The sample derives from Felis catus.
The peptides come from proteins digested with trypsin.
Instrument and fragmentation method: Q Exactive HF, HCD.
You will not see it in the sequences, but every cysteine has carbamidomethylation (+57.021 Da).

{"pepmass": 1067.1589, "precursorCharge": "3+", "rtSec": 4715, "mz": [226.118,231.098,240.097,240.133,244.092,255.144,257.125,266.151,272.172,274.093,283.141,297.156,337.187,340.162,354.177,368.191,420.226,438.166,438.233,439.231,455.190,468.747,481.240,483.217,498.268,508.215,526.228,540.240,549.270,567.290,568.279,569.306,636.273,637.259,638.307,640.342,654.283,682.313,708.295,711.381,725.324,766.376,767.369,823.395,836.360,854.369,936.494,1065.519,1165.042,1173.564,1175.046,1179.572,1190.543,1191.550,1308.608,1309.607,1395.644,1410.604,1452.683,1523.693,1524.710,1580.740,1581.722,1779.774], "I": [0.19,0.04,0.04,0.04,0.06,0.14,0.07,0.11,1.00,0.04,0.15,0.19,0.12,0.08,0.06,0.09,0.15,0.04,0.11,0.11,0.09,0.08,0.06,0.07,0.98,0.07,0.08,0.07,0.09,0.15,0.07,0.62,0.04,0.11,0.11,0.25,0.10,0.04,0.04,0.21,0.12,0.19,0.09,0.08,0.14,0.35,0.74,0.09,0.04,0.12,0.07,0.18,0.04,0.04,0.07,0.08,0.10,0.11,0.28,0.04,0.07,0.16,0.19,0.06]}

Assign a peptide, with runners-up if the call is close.
AQDGPGQAEPPAATEAQGAGSENEPQAAAPEPR, 98%

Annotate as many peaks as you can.
* 226.118 = internal-PQ
* 231.098 = internal-TE
* 240.133 = internal-PAA
* 244.092 = internal-QD
* 255.144 = y(2)-NH3
* 257.125 = internal-GQA
* 266.151 = internal-PPA
* 272.172 = y(2)
* 283.141 = internal-PGQ
* 297.156 = internal-PQA
* 337.187 = internal-PPAA
* 340.162 = internal-GPGQ
* 354.177 = internal-PGQA
* 368.191 = internal-PQAA
* 420.226 = y(8)++
* 438.233 = internal-PPAAT
* 439.231 = internal-PQAAA
* 468.747 = y(9)++
* 481.240 = y(4)-NH3
* 483.217 = internal-PGQAE
* 498.268 = y(4)
* 508.215 = b(6)-H2O
* 526.228 = b(6)
* 569.306 = y(5)
* 636.273 = b(7)-H2O
* 637.259 = b(7)-NH3
* 640.342 = y(6)
* 654.283 = b(7)
* 708.295 = b(8)-NH3
* 711.381 = y(7)
* 725.324 = b(8)
* 836.360 = b(9)-H2O
* 854.369 = b(9)
* 936.494 = y(9)
* 1065.519 = y(10)
* 1165.042 = y(24)-NH3++
* 1173.564 = y(24)++
* 1179.572 = y(11)
* 1190.543 = b(13)
* 1191.550 = b(13) isotope
* 1308.608 = y(12)
* 1309.607 = y(12) isotope
* 1395.644 = y(13)
* 1452.683 = y(14)
* 1523.693 = y(15)
* 1580.740 = y(16)

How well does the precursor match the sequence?
+3.1 ppm, based on a calculated m/z of 1067.1556.

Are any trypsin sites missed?
No missed cleavages.